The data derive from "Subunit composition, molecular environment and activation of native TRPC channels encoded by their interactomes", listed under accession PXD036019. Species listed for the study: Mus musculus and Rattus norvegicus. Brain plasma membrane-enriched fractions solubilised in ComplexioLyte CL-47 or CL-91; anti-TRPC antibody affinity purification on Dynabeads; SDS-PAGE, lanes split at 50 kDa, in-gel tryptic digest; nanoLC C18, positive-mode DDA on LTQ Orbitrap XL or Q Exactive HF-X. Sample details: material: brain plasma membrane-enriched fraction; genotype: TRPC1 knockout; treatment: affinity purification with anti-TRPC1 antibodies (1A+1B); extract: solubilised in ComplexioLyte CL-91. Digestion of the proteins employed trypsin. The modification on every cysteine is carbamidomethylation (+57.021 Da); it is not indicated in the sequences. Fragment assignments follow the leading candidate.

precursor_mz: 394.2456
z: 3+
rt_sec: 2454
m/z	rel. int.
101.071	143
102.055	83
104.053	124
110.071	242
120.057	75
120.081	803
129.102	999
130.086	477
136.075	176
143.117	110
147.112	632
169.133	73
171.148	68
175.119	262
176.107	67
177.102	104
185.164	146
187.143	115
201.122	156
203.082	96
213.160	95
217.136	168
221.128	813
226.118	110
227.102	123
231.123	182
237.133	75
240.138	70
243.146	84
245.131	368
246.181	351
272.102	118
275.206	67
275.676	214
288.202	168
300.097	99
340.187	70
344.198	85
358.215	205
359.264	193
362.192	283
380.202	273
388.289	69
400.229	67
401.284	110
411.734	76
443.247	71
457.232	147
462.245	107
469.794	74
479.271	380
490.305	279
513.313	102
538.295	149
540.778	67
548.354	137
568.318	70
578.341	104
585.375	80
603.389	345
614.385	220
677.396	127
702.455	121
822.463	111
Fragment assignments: 147.112 y1 | 246.181 y2 | 359.264 y3 | 490.305 y4 | 603.389 y5 | 702.455 y6 | 469.794 y8^2 | 243.146 b2 | 380.202 b3 | 479.271 b4 | 240.138 b4^2 | 578.341 b5 | 822.463 b7 | 411.734 b7^2 | 129.102 y1-H2O | 130.086 y1-NH3 | 226.118 b2-NH3 | 362.192 b3-H2O | 462.245 b4-NH3 | 344.198 internal-VLM | 358.215 internal-LML | 104.053 imm M | 110.071 imm H
Hits: {"NKHVVLMLVK": 0.99}
Modified residues: none | Chemical formula: C54H97N15O12S | Calculated monoisotopic mass: 1179.7162 Da | Bonds covered: 8 of 9 | Neutral mass: 1179.715 Da | Residues the ladder does not order: N1-K2